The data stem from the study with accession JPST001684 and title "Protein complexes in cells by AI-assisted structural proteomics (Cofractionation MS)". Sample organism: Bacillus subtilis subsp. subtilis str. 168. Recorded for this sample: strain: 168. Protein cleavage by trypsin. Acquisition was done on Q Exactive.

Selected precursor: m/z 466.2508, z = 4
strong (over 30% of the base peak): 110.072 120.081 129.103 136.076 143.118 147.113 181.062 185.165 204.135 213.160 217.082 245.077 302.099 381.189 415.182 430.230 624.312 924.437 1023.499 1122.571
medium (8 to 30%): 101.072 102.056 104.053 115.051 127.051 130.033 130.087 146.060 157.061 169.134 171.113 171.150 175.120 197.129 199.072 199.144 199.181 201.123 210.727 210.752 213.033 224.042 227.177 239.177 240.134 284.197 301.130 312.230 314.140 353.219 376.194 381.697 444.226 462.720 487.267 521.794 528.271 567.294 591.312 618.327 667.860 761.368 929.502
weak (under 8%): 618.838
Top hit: DEGLIVLVVYHGHPEGK
Confidence: 0.99
Modifications: none
Monoisotopic mass: 1860.9734 Da
Bonds covered: 14 of 16
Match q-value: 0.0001
Observed mass: 1860.974 Da
Residues the ladder does not order: D1-E2, P14-E15
Interpreted peaks: 102.056 E immonium, 110.072 H immonium, 129.103 y1-H2O+, 130.087 y1-NH3+, 136.076 Y immonium, 143.118 internal GL-CO, 147.113 y1+, 171.113 internal GL, 171.150 internal VV-CO, 185.165 internal IV-CO, 199.144 internal VV, 199.181 internal LI-CO, 204.135 y2+, 213.160 internal IV, 217.082 a2+, 227.177 internal LI, 245.077 b2+, 284.197 internal GLI, 301.130 internal YH, 302.099 b3+, 312.230 internal VLV, 381.189 y7++, 415.182 b4+, 430.230 y4+, 462.720 y8++, 528.271 b5+, 567.294 y5+, 618.327 y11++, 624.312 y6+, 667.860 y12++, 761.368 y7+, 924.437 y8+, 1023.499 y9+, 1122.571 y10+